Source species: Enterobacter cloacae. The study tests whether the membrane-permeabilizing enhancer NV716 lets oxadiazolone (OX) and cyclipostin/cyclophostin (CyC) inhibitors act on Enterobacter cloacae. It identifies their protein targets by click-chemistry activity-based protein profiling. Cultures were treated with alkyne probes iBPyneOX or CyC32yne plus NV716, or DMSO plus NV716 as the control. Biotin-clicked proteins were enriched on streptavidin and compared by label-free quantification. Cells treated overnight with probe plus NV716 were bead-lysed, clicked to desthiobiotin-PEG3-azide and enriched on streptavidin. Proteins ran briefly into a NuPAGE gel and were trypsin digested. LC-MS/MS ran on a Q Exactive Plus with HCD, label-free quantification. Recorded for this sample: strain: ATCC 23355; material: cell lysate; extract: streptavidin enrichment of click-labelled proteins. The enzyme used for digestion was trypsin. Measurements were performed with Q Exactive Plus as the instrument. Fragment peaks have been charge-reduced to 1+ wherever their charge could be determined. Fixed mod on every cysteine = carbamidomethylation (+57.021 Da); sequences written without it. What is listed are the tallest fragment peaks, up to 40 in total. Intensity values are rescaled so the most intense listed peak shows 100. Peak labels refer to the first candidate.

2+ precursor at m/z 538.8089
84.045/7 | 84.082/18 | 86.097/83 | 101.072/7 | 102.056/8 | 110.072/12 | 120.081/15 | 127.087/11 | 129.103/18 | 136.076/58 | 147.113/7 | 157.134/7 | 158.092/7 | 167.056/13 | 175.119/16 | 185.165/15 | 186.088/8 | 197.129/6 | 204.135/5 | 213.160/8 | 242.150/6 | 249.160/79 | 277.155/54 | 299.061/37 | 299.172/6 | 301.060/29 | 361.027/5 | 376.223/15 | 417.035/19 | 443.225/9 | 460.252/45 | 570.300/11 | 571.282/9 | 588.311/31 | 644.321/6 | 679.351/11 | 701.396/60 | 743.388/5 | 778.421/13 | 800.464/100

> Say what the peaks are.
y1 at 175.12, y4 at 460.25, y5 at 588.31, y6 at 701.40, y7 at 800.46, b2 at 277.16, b3 at 376.22, y1-NH3 at 158.09, y4-NH3 at 443.23, y5-H2O at 570.30, y5-NH3 at 571.28, a2 at 249.16, internal-IV-CO at 185.17, internal-IV at 213.16, internal-IQ at 242.15, immonium Q-NH3 at 84.05, immonium L/I at 86.10, immonium Q at 101.07, immonium Y at 136.08

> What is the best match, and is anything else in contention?
1. YIVIQPTSR, 99%

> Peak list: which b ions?
b2 and b3.

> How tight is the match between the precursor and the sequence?
Error in ppm: +0.6 (calculated m/z 538.8086).